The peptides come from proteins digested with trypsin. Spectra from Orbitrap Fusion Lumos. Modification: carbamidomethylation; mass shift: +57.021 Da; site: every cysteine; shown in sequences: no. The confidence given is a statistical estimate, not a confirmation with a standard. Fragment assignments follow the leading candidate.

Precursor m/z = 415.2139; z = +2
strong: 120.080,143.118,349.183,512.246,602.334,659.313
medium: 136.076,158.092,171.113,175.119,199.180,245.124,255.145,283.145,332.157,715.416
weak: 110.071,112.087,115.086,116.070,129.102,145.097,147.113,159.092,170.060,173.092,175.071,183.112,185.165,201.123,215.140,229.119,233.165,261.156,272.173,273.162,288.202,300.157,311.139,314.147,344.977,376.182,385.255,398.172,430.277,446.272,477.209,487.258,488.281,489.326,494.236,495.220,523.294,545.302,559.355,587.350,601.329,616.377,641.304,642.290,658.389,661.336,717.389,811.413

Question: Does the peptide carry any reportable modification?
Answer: None.

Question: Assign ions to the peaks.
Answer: 175.12 (y1 +R); 349.18 (y3 +SS); 512.25 (y4 +Y); 659.31 (y5 +F); 171.11 (b2 +GL); 158.09 (y1-NH3); 245.12 (y2-NH3); 332.16 (y3-NH3); 494.24 (y4-H2O); 495.22 (y4-NH3); 641.30 (y5-H2O); 642.29 (y5-NH3); 143.12 (a2); 175.07 (SS internal); 283.15 (FY-CO internal); 311.14 (FY internal); 398.17 (FYS internal); 112.09 (R-NH3 immonium); 120.08 (F immonium); 136.08 (Y immonium)

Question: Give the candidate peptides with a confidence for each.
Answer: GLFYSSR (prob. 0.95)

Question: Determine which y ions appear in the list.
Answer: y1, y3, y4 and y5.